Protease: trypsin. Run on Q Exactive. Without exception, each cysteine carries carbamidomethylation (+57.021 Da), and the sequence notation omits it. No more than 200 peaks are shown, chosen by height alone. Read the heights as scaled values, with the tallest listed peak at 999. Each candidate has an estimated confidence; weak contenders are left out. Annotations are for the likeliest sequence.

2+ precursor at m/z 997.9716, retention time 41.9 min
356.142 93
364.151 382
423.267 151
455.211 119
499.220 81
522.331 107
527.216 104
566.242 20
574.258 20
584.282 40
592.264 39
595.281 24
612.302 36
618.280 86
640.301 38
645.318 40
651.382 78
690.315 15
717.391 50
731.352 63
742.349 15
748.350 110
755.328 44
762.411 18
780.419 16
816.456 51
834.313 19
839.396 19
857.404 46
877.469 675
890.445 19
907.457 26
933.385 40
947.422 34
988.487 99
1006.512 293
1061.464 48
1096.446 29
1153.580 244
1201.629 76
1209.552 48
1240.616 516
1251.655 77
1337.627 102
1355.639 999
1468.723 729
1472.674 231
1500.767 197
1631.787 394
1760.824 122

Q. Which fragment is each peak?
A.
  423.267 y(3) +YLK
  522.331 y(4) +V
  651.382 y(5) +E
  780.419 y(6) +E
  877.469 y(7) +P
  1006.512 y(8) +E
  1153.580 y(9) +F
  1240.616 y(10) +S
  1355.639 y(11) +D
  1468.723 y(12) +L
  1631.787 y(13) +Y
  1760.824 y(14) +E
  364.151 b(3) +YAE
  527.216 b(4) +Y
  640.301 b(5) +L
  755.328 b(6) +D
  762.411 y(6)-H2O
  612.302 y(10)-NH3++
  1337.627 y(11)-H2O
  499.220 a(4)
  618.280 int PEEVY

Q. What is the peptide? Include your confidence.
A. YAEYLDSFEPEEVYLK - near certain

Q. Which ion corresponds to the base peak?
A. The ion observed at m/z 1355.639 is y(11). It represents the last 11 residues (DSFEPEEVYLK), charge 1+.